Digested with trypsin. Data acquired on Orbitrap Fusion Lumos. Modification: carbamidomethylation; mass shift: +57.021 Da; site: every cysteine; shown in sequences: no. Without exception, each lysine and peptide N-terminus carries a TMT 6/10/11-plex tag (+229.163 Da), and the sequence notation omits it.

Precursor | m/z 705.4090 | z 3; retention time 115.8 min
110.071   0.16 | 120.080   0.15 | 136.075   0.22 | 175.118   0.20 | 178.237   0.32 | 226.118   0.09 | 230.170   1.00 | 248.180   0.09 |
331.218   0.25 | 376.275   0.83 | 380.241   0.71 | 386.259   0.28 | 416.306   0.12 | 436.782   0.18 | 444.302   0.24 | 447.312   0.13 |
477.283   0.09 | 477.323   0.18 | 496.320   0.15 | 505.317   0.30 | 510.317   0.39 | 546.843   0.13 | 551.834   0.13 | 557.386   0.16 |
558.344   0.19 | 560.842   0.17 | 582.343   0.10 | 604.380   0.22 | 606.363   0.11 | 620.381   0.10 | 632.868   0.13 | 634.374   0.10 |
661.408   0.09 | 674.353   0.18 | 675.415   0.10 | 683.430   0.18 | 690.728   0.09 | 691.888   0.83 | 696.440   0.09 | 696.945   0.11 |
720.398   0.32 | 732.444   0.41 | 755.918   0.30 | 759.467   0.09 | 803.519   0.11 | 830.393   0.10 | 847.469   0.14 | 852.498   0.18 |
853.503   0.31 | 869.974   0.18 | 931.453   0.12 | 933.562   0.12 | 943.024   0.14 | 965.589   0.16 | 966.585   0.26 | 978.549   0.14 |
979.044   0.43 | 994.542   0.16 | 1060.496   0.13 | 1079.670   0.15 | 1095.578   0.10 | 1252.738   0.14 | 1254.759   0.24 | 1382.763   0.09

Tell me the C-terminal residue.
K (lysine).

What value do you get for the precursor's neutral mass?
2113.205 Da. Working: subtract the proton mass 1.00728 from the m/z, then multiply by 3.

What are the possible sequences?
GKDIFTFDGAVEK (0.99)

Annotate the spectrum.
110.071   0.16 [none] | 120.080   0.15 [immonium F] | 136.075   0.22 [none] | 175.118   0.20 [none] | 178.237   0.32 [none] | 226.118   0.09 [none] | 230.170   1.00 [cleaved tag] | 248.180   0.09 [none] |
331.218   0.25 [none] | 376.275   0.83 [y1] | 380.241   0.71 [b3^2] | 386.259   0.28 [none] | 416.306   0.12 [none] | 436.782   0.18 [b4^2] | 444.302   0.24 [none] | 447.312   0.13 [none] |
477.283   0.09 [none] | 477.323   0.18 [none] | 496.320   0.15 [none] | 505.317   0.30 [y2] | 510.317   0.39 [b5^2] | 546.843   0.13 [none] | 551.834   0.13 [b6-18^2] | 557.386   0.16 [none] |
558.344   0.19 [none] | 560.842   0.17 [b6^2] | 582.343   0.10 [none] | 604.380   0.22 [y3] | 606.363   0.11 [none] | 620.381   0.10 [none] | 632.868   0.13 [none] | 634.374   0.10 [b7^2] |
661.408   0.09 [none] | 674.353   0.18 [none] | 675.415   0.10 [y4] | 683.430   0.18 [none] | 690.728   0.09 [none] | 691.888   0.83 [b8^2] | 696.440   0.09 [none] | 696.945   0.11 [none] |
720.398   0.32 [b9^2] | 732.444   0.41 [y5] | 755.918   0.30 [b10^2] | 759.467   0.09 [b3] | 803.519   0.11 [none] | 830.393   0.10 [none] | 847.469   0.14 [y6] | 852.498   0.18 [none] |
853.503   0.31 [none] | 869.974   0.18 [b12^2] | 931.453   0.12 [none] | 933.562   0.12 [none] | 943.024   0.14 [none] | 965.589   0.16 [none] | 966.585   0.26 [none] | 978.549   0.14 [none] |
979.044   0.43 [none] | 994.542   0.16 [y7] | 1060.496   0.13 [none] | 1079.670   0.15 [none] | 1095.578   0.10 [y8] | 1252.738   0.14 [none] | 1254.759   0.24 [none] | 1382.763   0.09 [b8]
Apparently also in the isolation window: TIIFVETK [z=2] - b2 444.302, y2 477.323, b3 557.386, y3 606.363, b5 803.519, y5 852.498, y6 965.589